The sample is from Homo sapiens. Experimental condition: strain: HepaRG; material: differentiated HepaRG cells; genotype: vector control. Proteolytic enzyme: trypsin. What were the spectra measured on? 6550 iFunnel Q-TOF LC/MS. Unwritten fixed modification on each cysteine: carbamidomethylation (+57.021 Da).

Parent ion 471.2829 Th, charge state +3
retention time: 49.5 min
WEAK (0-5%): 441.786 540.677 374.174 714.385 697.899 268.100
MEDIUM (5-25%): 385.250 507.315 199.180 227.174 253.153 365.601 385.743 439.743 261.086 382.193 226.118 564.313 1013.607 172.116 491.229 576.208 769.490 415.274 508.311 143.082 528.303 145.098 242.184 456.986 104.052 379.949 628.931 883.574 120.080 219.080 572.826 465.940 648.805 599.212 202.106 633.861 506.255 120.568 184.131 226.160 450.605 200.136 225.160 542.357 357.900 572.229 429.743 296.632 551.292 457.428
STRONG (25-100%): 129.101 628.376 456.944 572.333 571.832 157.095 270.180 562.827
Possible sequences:
1. (+43.01)-LLEMILNKPGLK 75%
Measured neutral mass: 1410.827 Da
Peak assignments:
mz,ion
104.052,imm(M)
129.101,a1
157.095,b1
199.180,internal-IL-28
227.174,internal-IL
242.184,a2
270.180,b2
374.174,internal-LEM
385.250,y7^2+
441.786,y8^2+
507.315,y9^2+
542.357,y5
562.827,y10-18^2+
571.832,y10^2+
572.333,y10^2+ isotope
628.376,y11^2+
769.490,y7
1013.607,y9